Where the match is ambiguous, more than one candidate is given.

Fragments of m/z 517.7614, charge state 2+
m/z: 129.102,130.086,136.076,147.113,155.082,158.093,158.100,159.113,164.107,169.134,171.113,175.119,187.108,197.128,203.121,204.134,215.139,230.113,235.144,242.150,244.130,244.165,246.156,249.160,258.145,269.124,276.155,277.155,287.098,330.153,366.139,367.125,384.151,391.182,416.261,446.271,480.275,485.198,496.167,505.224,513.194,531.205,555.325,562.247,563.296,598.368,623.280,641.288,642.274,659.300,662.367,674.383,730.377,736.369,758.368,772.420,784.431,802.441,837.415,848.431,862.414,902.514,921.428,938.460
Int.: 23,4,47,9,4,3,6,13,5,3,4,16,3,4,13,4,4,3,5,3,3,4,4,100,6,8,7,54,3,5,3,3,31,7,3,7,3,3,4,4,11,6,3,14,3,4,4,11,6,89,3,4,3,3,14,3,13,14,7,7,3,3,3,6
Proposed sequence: LYVPGNDEK [confident]
Monoisotopic mass: 1033.5080 Da
Precursor mass error: +0.2 ppm
Bonds covered: 8 of 8
Source protein: Citramalyl-CoA lyase, mitochondrial (CLYBL, Q8N0X4)
Species: Homo sapiens
Identified fragments: 249.160 (a2), 659.300 (y6), 277.155 (b2), 136.076 (imm. Y), 384.151 (internal-PGND), 129.102 (y1-H2O), 562.247 (y5), 758.368 (y7), 641.288 (y6-H2O), 513.194 (internal-PGNDE), 147.113 (y1), 269.124 (internal-PGN), 391.182 (y3), 276.155 (y2), 642.274 (y6-NH3), 258.145 (y2-H2O), 330.153 (y6++), 197.128 (internal-VP), 130.086 (y1-NH3), 155.082 (internal-PG), 505.224 (y4), 921.428 (y8), 169.134 (internal-VP-CO), 287.098 (internal-GND)

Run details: Sample source (organism): Homo sapiens. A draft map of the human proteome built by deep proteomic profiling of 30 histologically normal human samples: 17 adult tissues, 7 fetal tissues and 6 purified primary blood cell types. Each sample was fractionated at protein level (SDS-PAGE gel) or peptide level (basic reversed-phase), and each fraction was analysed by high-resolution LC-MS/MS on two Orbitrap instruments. Sample details: clinical group: histologically normal; time: fetal; material: liver; extract: basic reversed-phase peptide fractionation; method: basic reversed-phase fractionation, LTQ Orbitrap Elite; fraction: 19. Fragmentation used: HCD.